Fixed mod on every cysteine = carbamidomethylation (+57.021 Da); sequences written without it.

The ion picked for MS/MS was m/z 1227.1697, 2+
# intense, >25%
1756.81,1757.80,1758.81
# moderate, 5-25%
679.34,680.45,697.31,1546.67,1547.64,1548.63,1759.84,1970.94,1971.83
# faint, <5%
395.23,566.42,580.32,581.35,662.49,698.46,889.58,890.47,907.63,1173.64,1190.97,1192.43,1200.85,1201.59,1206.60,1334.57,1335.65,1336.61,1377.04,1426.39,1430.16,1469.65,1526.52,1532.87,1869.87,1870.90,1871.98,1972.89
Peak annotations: y11 (1334.57) | y13 +PD (1546.67) | y15 +PI (1756.81) | y16 +I (1869.87) | y17 +T (1970.94) | b7 (697.31) | b9 +PI (907.63) | b15 (1532.87) | b7-H2O (679.34) | b9-H2O (889.58) | b7+i (698.46) | y11+i (1335.65) | y13+i (1547.64) | y15+i (1757.80) | y16+i (1870.90) | y17+i (1971.83)
Top hit: VGQVVTIPIPDGEVQYEILDIR (good)
PTMs: none
Formula: C111H181N27O35
Theoretical neutral mass: 2452.3213 Da
Precursor error: +1.4 ppm
Bond coverage: 6 of 21
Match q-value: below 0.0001
Protein's organism: Eubacterium limosum
Precursor neutral mass: 2452.325 Da
Order taken from the database: V1-V5, P8-I9, P10-D11, G12-Q15, Y16-R22

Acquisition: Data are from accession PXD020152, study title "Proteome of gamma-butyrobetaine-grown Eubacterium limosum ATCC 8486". Organism(s): Eubacterium limosum. Recorded for this sample: strain: ATCC 8486; genome: CP019962.1; material: cells; treatment: gamma-butyrobetaine as growth substrate; dose: 50 mM; medium: defined anaerobic low salt medium. The peptides come from proteins digested with trypsin. The data come from Orbitrap Fusion. Fragment tolerance: 0.5 m/z.